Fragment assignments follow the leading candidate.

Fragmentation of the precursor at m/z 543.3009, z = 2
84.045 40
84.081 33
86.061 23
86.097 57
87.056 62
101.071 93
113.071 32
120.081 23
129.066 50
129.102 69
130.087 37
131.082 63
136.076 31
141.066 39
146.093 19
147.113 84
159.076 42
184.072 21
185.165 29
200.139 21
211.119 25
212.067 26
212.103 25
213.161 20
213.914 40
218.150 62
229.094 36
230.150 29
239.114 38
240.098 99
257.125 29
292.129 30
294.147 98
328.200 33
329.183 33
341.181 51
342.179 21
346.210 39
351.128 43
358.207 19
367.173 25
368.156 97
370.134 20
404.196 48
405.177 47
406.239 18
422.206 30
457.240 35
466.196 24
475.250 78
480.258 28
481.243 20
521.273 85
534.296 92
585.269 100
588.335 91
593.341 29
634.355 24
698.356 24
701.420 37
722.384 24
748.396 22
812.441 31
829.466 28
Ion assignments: y1 +K (147.113); y2 +A (218.150); y3 +Q (346.210); y4 +E (475.250); y5 +L (588.335); y6 +L (701.420); b2 +QQ (257.125); y1-H2O (129.102); y1-NH3 (130.087); y2-H2O (200.139); y3-H2O (328.200); y3-NH3 (329.183); y4-H2O (457.240); y7-NH3 (812.441); y7-H2O^2+ (406.239); b2-H2O (239.114); b2-NH3 (240.098); b3-H2O (367.173); b3-NH3 (368.156); b4-H2O (480.258); b4-NH3 (481.243); b5-H2O (593.341); b6-H2O (722.384); a1 (101.071); precursor-H2O^2+ (534.296); Imm-E-H2O (84.045); Imm-K-NH3 (84.081); Imm-L/I (86.097)
Possible sequences: {"QQQLLEQAK": "99%"}
PTMs: none
Chemical formula: C46H80N14O16
Measured neutral mass: 1084.587 Da
Stretches of unproven order: none

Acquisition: Organisms in this study: Bos taurus and Mus musculus. Recorded for this sample: material: retina serial section; section number: 1. For digestion, trypsin was used. Fragmentation by HCD; spectra measured on Q Exactive HF.